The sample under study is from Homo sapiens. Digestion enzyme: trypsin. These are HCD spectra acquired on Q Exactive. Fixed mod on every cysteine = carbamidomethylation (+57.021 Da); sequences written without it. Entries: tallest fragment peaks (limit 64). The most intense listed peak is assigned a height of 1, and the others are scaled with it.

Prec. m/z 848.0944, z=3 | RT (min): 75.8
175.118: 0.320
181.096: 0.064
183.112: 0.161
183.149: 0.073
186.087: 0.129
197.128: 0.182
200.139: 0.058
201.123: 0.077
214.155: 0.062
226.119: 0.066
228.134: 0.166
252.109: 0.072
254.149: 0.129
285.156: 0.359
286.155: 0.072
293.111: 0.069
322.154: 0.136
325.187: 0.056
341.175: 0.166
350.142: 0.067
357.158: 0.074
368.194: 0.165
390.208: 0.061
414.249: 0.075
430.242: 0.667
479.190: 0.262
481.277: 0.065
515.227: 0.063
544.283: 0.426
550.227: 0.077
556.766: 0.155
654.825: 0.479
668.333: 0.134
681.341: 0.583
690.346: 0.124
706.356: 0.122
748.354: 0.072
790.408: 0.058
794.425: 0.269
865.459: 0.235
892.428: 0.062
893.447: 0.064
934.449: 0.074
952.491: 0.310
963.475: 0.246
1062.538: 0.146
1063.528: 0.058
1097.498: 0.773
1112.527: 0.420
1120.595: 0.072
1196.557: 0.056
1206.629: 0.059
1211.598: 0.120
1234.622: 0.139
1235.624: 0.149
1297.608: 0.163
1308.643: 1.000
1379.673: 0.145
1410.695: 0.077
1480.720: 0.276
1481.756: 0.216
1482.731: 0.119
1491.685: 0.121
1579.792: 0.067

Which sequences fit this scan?
* KVWYEWAVTAPVCSAIHNPTGR (99%)

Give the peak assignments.
| m/z | ion |
|---|---|
| 175.118 | y1 |
| 183.112 | internal VT-H2O |
| 197.128 | internal PV |
| 201.123 | internal VT |
| 252.109 | internal HN |
| 286.155 | internal VW |
| 293.111 | internal YE |
| 341.175 | y6²⁺ |
| 357.158 | internal PVC |
| 414.249 | b3 |
| 430.242 | y4 |
| 479.190 | internal WYE |
| 515.227 | internal PVCSA |
| 544.283 | y5 |
| 550.227 | internal YEWA |
| 556.766 | y10²⁺ |
| 654.825 | y12²⁺ |
| 681.341 | y6 |
| 690.346 | y13²⁺ |
| 706.356 | b5 |
| 790.408 | y15²⁺ |
| 794.425 | y7 |
| 865.459 | y8 |
| 892.428 | b6 |
| 952.491 | y9 |
| 963.475 | b7 |
| 1062.538 | b8 |
| 1112.527 | y10 |
| 1206.629 | a10 |
| 1211.598 | y11 |
| 1234.622 | b10 |
| 1235.624 | b10 iso1 |
| 1308.643 | y12 |
| 1379.673 | y13 |
| 1480.720 | y14 |
| 1579.792 | y15 |